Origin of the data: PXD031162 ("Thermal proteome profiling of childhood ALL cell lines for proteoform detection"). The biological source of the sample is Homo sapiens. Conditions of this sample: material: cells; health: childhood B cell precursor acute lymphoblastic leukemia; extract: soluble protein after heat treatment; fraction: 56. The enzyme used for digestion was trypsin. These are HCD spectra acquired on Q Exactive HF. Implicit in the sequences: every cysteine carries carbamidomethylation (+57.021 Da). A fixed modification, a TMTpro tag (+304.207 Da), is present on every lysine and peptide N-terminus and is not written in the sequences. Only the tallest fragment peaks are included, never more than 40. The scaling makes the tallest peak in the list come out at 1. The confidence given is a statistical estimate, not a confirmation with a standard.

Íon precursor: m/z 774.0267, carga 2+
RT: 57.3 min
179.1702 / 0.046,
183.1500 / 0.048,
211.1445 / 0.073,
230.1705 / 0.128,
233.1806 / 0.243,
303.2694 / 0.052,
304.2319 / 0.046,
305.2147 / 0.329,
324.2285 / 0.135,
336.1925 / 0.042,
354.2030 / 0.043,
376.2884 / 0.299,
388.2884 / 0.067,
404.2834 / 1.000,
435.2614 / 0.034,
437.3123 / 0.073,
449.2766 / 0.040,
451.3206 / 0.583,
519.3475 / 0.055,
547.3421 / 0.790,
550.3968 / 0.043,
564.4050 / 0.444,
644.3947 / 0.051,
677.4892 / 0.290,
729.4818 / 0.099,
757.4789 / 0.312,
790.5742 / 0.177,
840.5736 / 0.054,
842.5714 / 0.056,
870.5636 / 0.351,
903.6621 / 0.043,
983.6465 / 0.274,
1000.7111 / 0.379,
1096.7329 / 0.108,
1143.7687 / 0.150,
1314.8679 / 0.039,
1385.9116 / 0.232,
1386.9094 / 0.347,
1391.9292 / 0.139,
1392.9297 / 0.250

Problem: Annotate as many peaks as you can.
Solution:
404.2834 b1
547.3421 b2
451.3206 y1
564.4050 y2
1000.7111 y6
870.5636 b5
305.2147 cleaved tag
757.4789 b4
376.2884 a1
677.4892 y3
983.6465 b6
790.5742 y4
1143.7687 y7
324.2285 internal PLL
1096.7329 b7
729.4818 a4
211.1445 internal PL
437.3123 internal PLLL
842.5714 a5
519.3475 a2
644.3947 b3
183.1500 internal PL-28
354.2030 internal E(+14.02)PL
550.3968 internal PLLLL
903.6621 y5
336.1925 internal E(+14.02)PL-18

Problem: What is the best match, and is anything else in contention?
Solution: VE(+14.02)PLLLLK (prob. 90%)